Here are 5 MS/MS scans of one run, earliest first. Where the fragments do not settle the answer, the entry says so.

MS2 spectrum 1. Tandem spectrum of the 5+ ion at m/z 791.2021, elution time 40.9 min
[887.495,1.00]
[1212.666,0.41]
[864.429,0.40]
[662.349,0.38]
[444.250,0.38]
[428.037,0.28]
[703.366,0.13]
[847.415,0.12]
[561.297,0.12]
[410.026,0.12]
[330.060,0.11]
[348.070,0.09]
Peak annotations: 561.297 [y5], 662.349 [y6], 887.495 [y8], 444.250 [y8++], 1212.666 [y11], 864.429 [b8], 847.415 [b8-NH3]
Best hit: HSKPTQANPQGGISNQEAPIHVSNVM[+15.9949]PLDPKTGEVTR as its M+1 isotope
Reliability: low
Precursor neutral mass: 3950.974 Da (M+1 peak)

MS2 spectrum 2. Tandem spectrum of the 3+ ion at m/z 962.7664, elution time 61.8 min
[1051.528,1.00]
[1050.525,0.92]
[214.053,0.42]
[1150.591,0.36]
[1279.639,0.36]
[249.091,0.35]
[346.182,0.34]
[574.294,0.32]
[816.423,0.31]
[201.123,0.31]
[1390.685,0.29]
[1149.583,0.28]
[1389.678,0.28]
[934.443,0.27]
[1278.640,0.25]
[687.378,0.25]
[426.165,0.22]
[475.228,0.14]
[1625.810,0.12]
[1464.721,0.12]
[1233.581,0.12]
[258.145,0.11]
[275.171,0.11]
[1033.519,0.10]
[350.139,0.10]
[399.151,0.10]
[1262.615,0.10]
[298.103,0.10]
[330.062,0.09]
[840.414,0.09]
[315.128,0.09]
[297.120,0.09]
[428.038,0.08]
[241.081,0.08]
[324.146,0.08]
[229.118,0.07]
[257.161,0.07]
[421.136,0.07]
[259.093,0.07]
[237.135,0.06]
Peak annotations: 275.171 [y2], 934.443 [y8], 1033.519 [y9], 1233.581 [y11], 1389.678 [y13], 1625.810 [y15], 249.091 [b2], 350.139 [b3], 257.161 [y2-H2O], 258.145 [y2-NH3], 1390.685 [y13 isotope]
Best hit: TM[+15.9949]TDGYDSWWHVGVAEVSEQESVQK as its M+2 isotope
Reliability: fairly high
Formula: C125H182N32O45S | Precursor neutral mass: 2885.277 Da (M+2 peak) | Residues the ladder does not order: T1-M2, D4-W10, H11-V12, G13-V14, A15-E16, S18-V23, Q24-K25

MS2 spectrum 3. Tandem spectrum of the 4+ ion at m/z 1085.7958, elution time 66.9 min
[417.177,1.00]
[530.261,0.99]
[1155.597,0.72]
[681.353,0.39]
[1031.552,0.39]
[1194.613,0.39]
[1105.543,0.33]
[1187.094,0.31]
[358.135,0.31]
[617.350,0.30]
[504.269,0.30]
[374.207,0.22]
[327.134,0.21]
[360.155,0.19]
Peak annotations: 504.269 [y4], 617.350 [y5], 1105.543 [y19++], 1187.094 [y20++], 360.155 [b3], 417.177 [b4], 530.261 [b5], 1031.552 [b9], 1194.613 [b10], 327.134 [int. YY], 358.135 [int. NDQ], 374.207 [int. PLY]
Best hit: DPFGIKPLYYTTINDQVYFASERKSLM[+15.9949]VAQNDIEIDK as its M+2 isotope
Reliability: low
Competing matches: DPFGIKPLYYTTIN[+0.9840]DQVYFASERKSLM[+15.9949]VAQNDIEIDK as its M+1 isotope - very low; DPFGIKPLYYTTINDQ[+0.9840]VYFASERKSLM[+15.9949]VAQNDIEIDK as its M+1 isotope - very low
The 1 Da shift has two readings: isotope or deamidation.
Precursor neutral mass: 4339.154 Da (M+2 peak)

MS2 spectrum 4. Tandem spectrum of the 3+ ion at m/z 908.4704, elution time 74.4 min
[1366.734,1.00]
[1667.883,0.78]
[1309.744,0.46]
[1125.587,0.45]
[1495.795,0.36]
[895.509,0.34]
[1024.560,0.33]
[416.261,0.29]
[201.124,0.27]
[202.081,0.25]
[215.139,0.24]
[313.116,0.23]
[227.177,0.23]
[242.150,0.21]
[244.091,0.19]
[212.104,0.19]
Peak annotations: 416.261 [y3], 895.509 [y7], 1024.560 [y8], 1125.587 [y9], 1309.744 [y11], 1366.734 [y12], 1495.795 [y13], 1667.883 [y15], 202.081 [b2], 313.116 [b3-NH3], 201.124 [int. IS], 215.139 [int. LT], 227.177 [int. LI], 242.150 [int. IQ], 244.091 [int. QD]
Best hit: NSQDGISLIQTAEGALTETH[+57.0215]AILQR
Reliability: very low
Precursor neutral mass: 2722.389 Da

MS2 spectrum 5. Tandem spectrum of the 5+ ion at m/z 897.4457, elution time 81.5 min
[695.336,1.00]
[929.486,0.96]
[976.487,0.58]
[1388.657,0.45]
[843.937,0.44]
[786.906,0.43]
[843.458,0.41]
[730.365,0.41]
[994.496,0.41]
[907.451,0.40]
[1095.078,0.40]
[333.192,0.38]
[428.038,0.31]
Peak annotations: 333.192 [y2], 1388.657 [y11], 730.365 [y12++], 786.906 [y13++], 843.458 [y14++], 929.486 [y16++], 907.451 [b15-H2O++]
Best hit: IVNEETNEELIRYDLAEDFSIETAIIAGELYRHNGEWK as its M+3 isotope
Reliability: very low
Competing matches: IVN[+0.9840]EETNEELIRYDLAEDFSIETAIIAGELYRHNGEWK as its M+2 isotope - very low; IVNEETN[+0.9840]EELIRYDLAEDFSIETAIIAGELYRHNGEWK as its M+2 isotope - very low
The 1 Da shift has two readings: isotope or deamidation.
Precursor neutral mass: 4482.192 Da (M+3 peak)

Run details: This one is from Bacillus subtilis. Sample conditions: extract: phosphopeptide enrichment. Digestion of the proteins employed trypsin. MS used: TripleTOF 5600.